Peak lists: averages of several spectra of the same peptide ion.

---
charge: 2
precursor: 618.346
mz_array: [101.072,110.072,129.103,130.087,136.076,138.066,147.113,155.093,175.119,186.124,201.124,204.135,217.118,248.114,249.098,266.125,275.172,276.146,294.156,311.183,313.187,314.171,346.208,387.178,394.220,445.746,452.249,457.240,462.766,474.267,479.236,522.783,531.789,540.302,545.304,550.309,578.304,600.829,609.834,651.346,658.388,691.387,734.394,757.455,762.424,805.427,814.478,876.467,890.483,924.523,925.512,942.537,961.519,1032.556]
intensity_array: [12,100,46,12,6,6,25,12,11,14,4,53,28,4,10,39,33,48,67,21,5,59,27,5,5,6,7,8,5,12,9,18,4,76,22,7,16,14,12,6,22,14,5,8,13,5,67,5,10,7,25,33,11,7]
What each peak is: imm Q at 101.07; imm H at 110.07; a2 at 129.10; y1-17 at 130.09; y1 at 147.11; y2-18 at 186.12; y2 at 204.14; int HQ at 266.13; y3 at 275.17; b3-18 at 276.15; b3 at 294.16; int LAQ at 313.19; y4 at 346.21; b9(2+) at 445.75; y5-17 at 457.24; y5 at 474.27; b5 at 479.24; y11-17(2+) at 531.79; y11(2+) at 540.30; y6 at 545.30; a6 at 550.31; b6 at 578.30; precursor-17(2+) at 609.83; y7 at 658.39; b7 at 691.39; y8 at 757.46; b8 at 762.42; y9 at 814.48; b9 at 890.48; y10-17 at 925.51; y10 at 942.54; b10 at 961.52; b11 at 1032.56
First choice: GVHQGVLAQAAGK, 99%
Mods: none; Elemental formula: C53H90N18O16; Monoisotopic mass: 1234.6782 Da; Backbone bonds with an ion: 11 of 12; Residues the ladder does not order: G1-V2

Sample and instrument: Source species: Escherichia coli. Fragmentation used: HCD.